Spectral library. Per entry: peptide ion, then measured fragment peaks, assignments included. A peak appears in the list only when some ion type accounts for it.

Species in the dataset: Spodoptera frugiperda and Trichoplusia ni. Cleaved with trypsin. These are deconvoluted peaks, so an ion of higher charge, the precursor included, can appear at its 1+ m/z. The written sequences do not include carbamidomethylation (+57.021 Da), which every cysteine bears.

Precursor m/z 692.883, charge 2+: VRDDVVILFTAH
110.072(50) [Imm-H]
120.081(40) [Imm-F]
156.077(100) [y1]
199.180(5) [int. IL-CO]
209.104(6) [y2-H2O]
227.114(24) [y2]
227.175(4) [int. IL]
239.150(3) [b2-NH3]
328.160(8) [y3]
475.230(4) [y4]
486.231(10) [b4]
585.300(3) [b5]
684.368(15) [b6]
769.456(4) [a7]
797.452(28) [b7]
882.542(3) [a8]
910.535(19) [b8]
1029.611(6) [a9]
1057.611(8) [b9]
1130.655(7) [a10]
1140.641(8) [b10-H2O]
1158.658(8) [b10]
1201.696(15) [a11]
1229.686(8) [b11]
How sure: 99%